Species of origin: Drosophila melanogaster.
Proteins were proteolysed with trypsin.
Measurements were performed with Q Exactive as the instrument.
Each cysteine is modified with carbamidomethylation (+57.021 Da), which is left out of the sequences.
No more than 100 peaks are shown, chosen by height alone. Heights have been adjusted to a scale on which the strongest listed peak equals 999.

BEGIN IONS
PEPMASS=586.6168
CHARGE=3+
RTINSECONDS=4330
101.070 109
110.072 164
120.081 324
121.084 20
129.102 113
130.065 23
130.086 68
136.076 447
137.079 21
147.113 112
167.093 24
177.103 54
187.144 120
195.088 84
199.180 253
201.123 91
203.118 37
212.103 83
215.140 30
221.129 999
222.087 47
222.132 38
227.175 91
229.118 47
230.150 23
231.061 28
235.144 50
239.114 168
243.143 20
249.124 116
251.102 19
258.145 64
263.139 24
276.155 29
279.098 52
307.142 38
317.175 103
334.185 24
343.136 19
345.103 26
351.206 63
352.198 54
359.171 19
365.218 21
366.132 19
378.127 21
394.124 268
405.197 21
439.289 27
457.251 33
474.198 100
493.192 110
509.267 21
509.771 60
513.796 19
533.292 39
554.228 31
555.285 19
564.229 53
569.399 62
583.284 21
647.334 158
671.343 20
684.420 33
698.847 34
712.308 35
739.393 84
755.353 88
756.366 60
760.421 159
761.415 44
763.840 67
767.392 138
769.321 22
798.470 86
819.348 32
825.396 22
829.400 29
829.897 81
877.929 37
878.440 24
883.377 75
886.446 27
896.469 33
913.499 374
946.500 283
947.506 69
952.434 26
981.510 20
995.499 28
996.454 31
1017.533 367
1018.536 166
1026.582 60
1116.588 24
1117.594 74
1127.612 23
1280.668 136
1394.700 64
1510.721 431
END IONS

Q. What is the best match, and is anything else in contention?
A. TFDDYVAWINKEEK
Certainty: firm, 99%
Not ruled out: none in contention

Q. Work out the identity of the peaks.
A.
ion	m/z
imm. F	120.08
imm. F isotope	121.08
y1-H2O	129.10
y2-NH3 2+	130.07
y1-NH3	130.09
imm. Y	136.08
imm. Y isotope	137.08
y1	147.11
a2	221.13
a2 isotope	222.13
b2	249.12
y2-H2O	258.15
y2	276.16
internal-FDD	378.13
internal-DDY	394.12
y3	405.20
internal-DDYV	493.19
y8 2+	509.27
y4	533.29
y5	647.33
y12 2+	755.35
y6	760.42
y7	946.50
y7 isotope	947.51
y8	1017.53
y8 isotope	1018.54
y9	1116.59
y11	1394.70

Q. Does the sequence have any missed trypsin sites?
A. 1, on the C-terminal side of K11.